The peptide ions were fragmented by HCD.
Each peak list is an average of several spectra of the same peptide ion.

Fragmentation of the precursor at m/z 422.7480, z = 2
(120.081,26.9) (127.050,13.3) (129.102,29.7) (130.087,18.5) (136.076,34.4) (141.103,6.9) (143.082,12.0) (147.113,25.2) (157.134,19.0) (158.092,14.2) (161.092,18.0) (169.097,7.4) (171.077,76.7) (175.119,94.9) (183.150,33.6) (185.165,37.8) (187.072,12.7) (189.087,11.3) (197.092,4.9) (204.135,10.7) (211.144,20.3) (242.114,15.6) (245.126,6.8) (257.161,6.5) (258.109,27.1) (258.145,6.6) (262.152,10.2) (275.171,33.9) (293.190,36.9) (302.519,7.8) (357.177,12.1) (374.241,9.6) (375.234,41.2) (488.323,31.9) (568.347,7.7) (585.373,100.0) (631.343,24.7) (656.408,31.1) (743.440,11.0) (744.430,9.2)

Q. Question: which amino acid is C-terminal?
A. R (arginine).

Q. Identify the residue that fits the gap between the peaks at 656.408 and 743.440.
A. The spacing comes out at 87.032. That corresponds to serine (S), residue mass 87.032.

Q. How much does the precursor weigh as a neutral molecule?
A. The calculation (m/z − 1.00728) × 2 returns 843.481 Da.

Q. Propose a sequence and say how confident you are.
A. {"TSAPIISR": "99%"}

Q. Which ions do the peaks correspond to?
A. y5 at 585.37 | y1 at 175.12 | b2-H2O at 171.08 | y3 at 375.23 | y5 2+ at 293.19 | internal-PI-CO at 183.15 | y4 at 488.32 | y6 at 656.41 | internal-PI at 211.14 | a2 at 161.09 | b3-H2O at 242.11 | y1-NH3 at 158.09 | b4 at 357.18 | b2 at 189.09 | y7 at 743.44 | y2 at 262.15 | y5-NH3 at 568.35 | internal-AP at 169.10 | internal-AP-CO at 141.10 | y2-NH3 at 245.13

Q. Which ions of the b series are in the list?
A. b2 and b4.

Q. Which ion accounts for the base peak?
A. m/z 585.373 is labelled y5, which refers to the last 5 residues (PIISR), charge 1+.